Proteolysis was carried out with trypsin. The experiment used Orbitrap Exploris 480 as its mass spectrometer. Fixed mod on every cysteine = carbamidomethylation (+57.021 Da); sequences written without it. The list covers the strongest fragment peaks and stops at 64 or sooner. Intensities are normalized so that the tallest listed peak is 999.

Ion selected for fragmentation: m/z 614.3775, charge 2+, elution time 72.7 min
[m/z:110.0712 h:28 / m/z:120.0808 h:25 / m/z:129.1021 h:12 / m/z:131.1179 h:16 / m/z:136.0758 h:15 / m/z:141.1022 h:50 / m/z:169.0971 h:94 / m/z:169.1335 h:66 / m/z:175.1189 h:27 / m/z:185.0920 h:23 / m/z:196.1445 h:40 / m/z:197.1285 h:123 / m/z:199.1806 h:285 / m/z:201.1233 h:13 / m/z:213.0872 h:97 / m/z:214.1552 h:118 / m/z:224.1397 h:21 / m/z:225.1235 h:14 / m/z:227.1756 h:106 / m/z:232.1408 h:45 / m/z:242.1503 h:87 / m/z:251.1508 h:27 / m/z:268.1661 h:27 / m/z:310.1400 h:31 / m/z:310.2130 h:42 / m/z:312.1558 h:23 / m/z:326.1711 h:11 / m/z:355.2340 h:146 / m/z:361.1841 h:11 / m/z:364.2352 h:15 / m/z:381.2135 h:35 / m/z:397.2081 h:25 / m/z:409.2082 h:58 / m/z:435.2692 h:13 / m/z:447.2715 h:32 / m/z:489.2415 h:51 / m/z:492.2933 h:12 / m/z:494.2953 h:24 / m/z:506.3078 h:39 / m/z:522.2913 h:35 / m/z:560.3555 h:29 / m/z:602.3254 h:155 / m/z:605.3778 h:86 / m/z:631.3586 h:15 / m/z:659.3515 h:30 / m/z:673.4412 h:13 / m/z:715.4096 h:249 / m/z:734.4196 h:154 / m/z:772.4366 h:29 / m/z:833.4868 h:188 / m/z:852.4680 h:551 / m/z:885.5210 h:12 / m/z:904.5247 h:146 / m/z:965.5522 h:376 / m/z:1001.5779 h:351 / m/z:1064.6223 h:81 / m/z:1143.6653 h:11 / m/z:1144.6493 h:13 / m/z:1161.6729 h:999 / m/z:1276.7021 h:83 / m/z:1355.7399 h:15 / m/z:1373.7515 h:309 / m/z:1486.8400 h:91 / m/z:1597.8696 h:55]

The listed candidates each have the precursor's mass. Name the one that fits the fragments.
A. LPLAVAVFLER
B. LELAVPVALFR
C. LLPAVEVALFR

Answer C: LLPAVEVALFR. b and y ions matched in the spectrum: 4 for A, 4 for B and 9 for C.

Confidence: 0.99
Ion assignments:
175.12  y1 +R
435.27  y3 +LF
506.31  y4 +A
605.38  y5 +V
734.42  y6 +E
833.49  y7 +V
904.52  y8 +A
1001.58  y9 +P
227.18  b2 +LL
199.18  a2
268.17  PAV internal
397.21  PAVE internal
120.08  immonium F
Likely co-fragmented peptide: IIQLPDPVLHLIQEGR, charge 3, m/z 614.36; its peaks: y2 232.14, b3 355.23, y3 361.18, y4 489.24, y5 602.33, y6 715.41, y7 852.47, y8 965.55, y9 1064.62, y10 1161.67, y11 1276.70, y12 1373.75, y13 1486.84